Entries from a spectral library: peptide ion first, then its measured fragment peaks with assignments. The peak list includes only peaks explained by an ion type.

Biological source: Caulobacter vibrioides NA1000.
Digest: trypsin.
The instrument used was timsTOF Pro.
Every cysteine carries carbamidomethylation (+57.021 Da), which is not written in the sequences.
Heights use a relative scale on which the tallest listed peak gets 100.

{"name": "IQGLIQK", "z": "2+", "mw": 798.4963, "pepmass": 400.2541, "msms": [[299.170,100.00,"b3"],[558.361,91.69,"y5"],[258.143,84.69,"y2-NH3"],[686.420,71.52,"y6"],[388.253,58.97,"y3"],[257.160,50.47,"y2-H2O"],[412.259,45.69,"b4"],[275.171,27.27,"y2"],[281.160,23.12,"b3-H2O"],[282.142,20.20,"b3-NH3"],[395.229,20.20,"b4-NH3"],[242.147,17.47,"b2"],[394.243,15.37,"b4-H2O"],[271.177,7.27,"a3"],[501.332,7.21,"y4"],[371.228,7.07,"y3-NH3"]]}
Confidence: 99%

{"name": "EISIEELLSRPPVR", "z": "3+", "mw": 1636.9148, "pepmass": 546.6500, "msms": [[1195.681,100.00,"y10"],[1395.797,80.71,"y12"],[1308.765,37.16,"y11"],[1066.638,19.76,"y9"],[694.397,16.43,"y6-NH3"],[937.598,15.01,"y8"],[824.511,12.18,"y7"],[468.295,9.31,"y4"],[589.338,6.52,"y10-H2O²⁺"],[312.154,5.88,"b3-H2O"],[330.167,3.04,"b3"],[425.240,2.63,"b4-H2O"]]}
Confidence: 90%